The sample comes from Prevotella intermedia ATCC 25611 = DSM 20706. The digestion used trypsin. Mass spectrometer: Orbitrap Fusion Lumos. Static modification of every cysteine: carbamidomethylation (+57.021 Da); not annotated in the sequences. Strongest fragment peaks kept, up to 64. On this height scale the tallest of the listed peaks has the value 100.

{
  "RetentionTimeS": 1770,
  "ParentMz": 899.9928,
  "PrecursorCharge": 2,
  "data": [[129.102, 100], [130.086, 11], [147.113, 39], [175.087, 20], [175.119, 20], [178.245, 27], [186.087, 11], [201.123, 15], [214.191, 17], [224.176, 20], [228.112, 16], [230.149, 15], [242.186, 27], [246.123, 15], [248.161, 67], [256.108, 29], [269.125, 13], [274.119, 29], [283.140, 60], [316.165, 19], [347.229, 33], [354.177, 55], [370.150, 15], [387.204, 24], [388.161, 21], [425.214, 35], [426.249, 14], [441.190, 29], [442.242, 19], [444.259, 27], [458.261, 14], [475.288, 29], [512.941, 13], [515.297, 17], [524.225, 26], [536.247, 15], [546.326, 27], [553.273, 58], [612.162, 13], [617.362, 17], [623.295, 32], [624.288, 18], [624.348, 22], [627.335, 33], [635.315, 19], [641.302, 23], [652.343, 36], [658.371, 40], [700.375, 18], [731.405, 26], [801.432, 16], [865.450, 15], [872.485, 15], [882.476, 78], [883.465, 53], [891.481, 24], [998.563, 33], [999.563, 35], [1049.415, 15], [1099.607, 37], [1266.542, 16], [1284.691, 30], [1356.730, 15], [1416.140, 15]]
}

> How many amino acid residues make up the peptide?
Number of residues: 17.

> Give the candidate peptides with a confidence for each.
* KLW[Oxidation]ANATVPANAAQVTK | 0.90

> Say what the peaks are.
147.113 -> y1, 248.161 -> y2, 347.229 -> y3, 475.288 -> y4, 546.326 -> y5, 617.362 -> y6, 731.405 -> y7, 998.563 -> y10, 1099.607 -> y11, 1284.691 -> y13, 242.186 -> b2, 444.259 -> b3, 515.297 -> b4, 700.375 -> b6, 801.432 -> b7, 627.335 -> b12++, 129.102 -> y1-H2O, 130.086 -> y1-NH3, 230.149 -> y2-H2O, 458.261 -> y4-NH3, 224.176 -> b2-H2O, 426.249 -> b3-H2O, 882.476 -> b8-H2O, 883.465 -> b8-NH3, 442.242 -> b8-NH3++, 214.191 -> a2, 891.481 -> precursor-NH3++, 186.087 -> int. AN, 201.123 -> int. TV, 246.123 -> int. W[Oxidation]A-CO, 274.119 -> int. W[Oxidation]A, 283.140 -> int. PAN, 316.165 -> int. LW[Oxidation], 354.177 -> int. PANA, 387.204 -> int. LW[Oxidation]A, 388.161 -> int. W[Oxidation]AN, 425.214 -> int. PANAA, 553.273 -> int. PANAAQ, 999.563 -> y10 M+1

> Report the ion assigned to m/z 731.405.
m/z 731.405 is assigned as y7, that is, the last 7 residues (NAAQVTK), charge 1+.

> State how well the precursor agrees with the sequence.
Compared with the calculated m/z (899.9941), the error amounts to -1.5 ppm.

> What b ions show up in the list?
b2, b3, b4, b6, b7 and b12.